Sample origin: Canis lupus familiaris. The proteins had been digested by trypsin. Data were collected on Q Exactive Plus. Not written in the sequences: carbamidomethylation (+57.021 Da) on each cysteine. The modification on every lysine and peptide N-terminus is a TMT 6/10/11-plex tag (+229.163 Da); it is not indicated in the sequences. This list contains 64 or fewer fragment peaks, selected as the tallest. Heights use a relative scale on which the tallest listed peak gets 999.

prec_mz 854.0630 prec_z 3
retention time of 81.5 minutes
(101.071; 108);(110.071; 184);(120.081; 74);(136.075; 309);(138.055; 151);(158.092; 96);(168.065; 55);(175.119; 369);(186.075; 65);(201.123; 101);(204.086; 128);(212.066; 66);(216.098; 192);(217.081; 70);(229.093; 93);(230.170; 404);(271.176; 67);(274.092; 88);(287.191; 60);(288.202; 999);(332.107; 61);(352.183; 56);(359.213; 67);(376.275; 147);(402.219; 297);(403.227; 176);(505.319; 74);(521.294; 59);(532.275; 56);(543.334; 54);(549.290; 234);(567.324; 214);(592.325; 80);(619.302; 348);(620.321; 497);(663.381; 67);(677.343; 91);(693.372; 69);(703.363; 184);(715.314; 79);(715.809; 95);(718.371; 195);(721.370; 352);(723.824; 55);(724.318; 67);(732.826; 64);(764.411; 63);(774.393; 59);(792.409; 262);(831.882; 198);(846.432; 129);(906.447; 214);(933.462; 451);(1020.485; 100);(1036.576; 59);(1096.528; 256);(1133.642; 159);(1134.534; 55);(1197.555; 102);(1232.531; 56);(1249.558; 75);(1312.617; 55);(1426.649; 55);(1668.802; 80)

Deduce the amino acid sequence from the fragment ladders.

The precursor appears at m/z 854.0630 with charge 3+; its neutral mass is 2559.167 Da.

Beginning at water plus a proton (19.018), read the y ions from the C-terminus:
y1 175.119: +156.101 = R
y2 288.202: +113.083 = L/I
y3 403.227: +115.025 = D
y4 532.275: +129.048 = E
y5 619.302: +87.027 = S
y6 718.371: +99.069 = V
y7 846.432: +128.061 = Q
y8 933.462: +87.030 = S
y9 1096.528: +163.066 = Y
y? 1426.649: +330.121 = a stretch of undetermined residues
Step from the last y ion to MH+: 1133.53 = a stretch of undetermined residues

b ions: N-terminus first, starting mass one proton (1.007):
b1 287.191: +286.184 = G with the terminal +229.16
b2 402.219: +115.028 = D
b3 549.290: +147.071 = F
b4 620.321: +71.031 = A
b5 721.370: +101.049 = T
b6 792.409: +71.039 = A
b7 906.447: +114.038 = N
b8 1020.485: +114.038 = N
b9 1134.534: +114.049 = N
b10 1249.558: +115.024 = D

From b 1249.558, y 1096.528 and the neutral mass: 215.10 = possibly N + T, or Q + S

These singly charged ions give only part of the sequence: GDFATANNND[gap 215.10]YSQVSEDLR. Any L could be I.

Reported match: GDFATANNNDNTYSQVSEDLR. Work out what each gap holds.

Gap 215.10 -> NT (215.091)
Total: 2559.168 Da calculated, 2559.167 Da from the precursor.

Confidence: 99%
Matched peaks: 288.202: y2 | 620.321: b4 | 933.462: y8 | 230.170: cleaved tag | 175.119: y1 | 721.370: b5 | 619.302: y5 | 136.075: imm Y | 402.219: b2 | 792.409: b6 | 1096.528: y9 | 549.290: b3 | 906.447: b7 | 718.371: y6 | 216.098: internal NT | 703.363: b5-H2O | 403.227: y3 | 846.432: y7 | 101.071: imm Q | 1197.555: y10 | 1020.485: b8 | 158.092: y1-NH3 | 229.093: internal NN | 592.325: a4 | 1249.558: b10 | 120.081: imm F | 217.081: internal SE | 693.372: a5 | 271.176: y2-NH3 | 764.411: a6 | 332.107: internal SED | 287.191: b1 | 774.393: b6-H2O | 521.294: a3 | 1232.531: b10-NH3 | 532.275: y4 | 1134.534: b9 | 1426.649: y12